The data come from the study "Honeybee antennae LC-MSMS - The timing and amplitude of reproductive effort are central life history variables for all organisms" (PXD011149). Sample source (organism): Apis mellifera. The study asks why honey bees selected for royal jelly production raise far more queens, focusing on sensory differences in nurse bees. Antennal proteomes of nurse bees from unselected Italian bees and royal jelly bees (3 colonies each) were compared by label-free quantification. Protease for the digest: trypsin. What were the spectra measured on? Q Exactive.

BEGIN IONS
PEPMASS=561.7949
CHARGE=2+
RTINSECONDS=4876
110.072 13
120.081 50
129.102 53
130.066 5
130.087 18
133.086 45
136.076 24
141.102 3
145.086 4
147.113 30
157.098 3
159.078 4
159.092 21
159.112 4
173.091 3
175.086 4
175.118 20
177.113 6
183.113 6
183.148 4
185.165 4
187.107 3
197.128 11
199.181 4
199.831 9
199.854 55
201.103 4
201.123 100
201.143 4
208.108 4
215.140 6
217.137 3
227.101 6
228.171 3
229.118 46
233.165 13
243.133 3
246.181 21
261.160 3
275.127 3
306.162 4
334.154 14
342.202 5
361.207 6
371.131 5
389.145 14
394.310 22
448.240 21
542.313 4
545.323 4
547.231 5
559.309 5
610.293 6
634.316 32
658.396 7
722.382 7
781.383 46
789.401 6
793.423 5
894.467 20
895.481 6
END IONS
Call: DLLFWSDVK 99%
Elemental formula: C54H79N11O15
Mass error: -0.4 ppm
Bonds covered: 7 of 8
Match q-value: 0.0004
Measured neutral mass: 1121.575 Da
Identified fragments:
m/z 120.081: immonium F
m/z 129.102: y_1-H2O
m/z 130.087: y_1-NH3
m/z 147.113: y_1
m/z 159.092: immonium W
m/z 201.123: a_2
m/z 228.171: y_2-H2O
m/z 229.118: b_2
m/z 233.165: internal LF-CO
m/z 246.181: y_2
m/z 261.160: internal LF
m/z 306.162: internal FW-CO
m/z 334.154: internal FW
m/z 342.202: b_3
m/z 361.207: y_3
m/z 371.131: internal WSD-H2O
m/z 389.145: internal WSD
m/z 448.240: y_4
m/z 634.316: y_5
m/z 781.383: y_6
m/z 894.467: y_7